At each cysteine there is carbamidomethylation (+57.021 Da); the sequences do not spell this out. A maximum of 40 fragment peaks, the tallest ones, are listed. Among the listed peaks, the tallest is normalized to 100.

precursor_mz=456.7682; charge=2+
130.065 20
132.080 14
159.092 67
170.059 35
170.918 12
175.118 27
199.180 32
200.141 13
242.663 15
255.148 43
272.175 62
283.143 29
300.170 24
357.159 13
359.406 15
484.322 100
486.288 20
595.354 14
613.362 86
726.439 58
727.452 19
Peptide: WLEPVLR 0.50 or WLEPVIR 0.50
Leucine and isoleucine cannot be told apart here.
Neutral mass: 911.522 Da
Identified fragments, assuming the first:
ion	m/z
Imm-W	159.092
y1	175.118
y4++	242.663
a2	272.175
b2	300.170
y4	484.322
y5-H2O	595.354
y5	613.362
y6	726.439

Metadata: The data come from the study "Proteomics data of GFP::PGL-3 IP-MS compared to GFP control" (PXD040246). Source species: Caenorhabditis elegans. Digestion protease: trypsin. Run on Orbitrap Exploris 480, fragmented with HCD.